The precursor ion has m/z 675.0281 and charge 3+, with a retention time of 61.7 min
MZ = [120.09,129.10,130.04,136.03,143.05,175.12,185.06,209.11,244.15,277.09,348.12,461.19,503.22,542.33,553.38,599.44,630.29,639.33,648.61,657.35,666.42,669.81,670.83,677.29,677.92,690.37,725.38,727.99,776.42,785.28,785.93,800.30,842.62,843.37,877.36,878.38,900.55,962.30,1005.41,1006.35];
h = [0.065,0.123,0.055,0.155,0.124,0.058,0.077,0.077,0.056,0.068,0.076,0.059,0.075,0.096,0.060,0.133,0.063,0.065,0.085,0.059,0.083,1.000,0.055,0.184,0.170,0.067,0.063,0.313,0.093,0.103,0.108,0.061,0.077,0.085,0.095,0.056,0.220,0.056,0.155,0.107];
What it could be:
#1 ALYLIATNGTPELAH[Carbamidomethyl]PER (50%)
#2 ALYLIATNGTPELAHPE[Carbamidomethyl]R (20%)
Observed mass: 2022.062 Da
Annotation (top candidate):
m/z 136.03: Y immonium
m/z 175.12: y1
m/z 185.06: b2
m/z 348.12: b3
m/z 461.19: b4
m/z 503.22: y8++
m/z 630.29: y11-H2O++
m/z 639.33: y11++
m/z 666.42: y5
m/z 725.38: y13++
m/z 843.37: b8-NH3
m/z 1005.41: y8
m/z 1006.35: y8 isotope

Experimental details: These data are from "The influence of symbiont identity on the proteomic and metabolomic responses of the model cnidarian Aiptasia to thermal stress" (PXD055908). The sample is from Exaiptasia diaphana. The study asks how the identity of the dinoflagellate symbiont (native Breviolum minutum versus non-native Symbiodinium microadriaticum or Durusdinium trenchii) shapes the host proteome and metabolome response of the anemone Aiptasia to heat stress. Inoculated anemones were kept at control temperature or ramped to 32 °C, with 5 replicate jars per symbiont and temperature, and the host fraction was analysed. Sample details: material: host tissue fraction (symbionts removed). The protease used was trypsin. Fragmentation was carried out by HCD, with Orbitrap Fusion Lumos as the instrument. Fragment masses are of low resolution, good to about 0.5 m/z.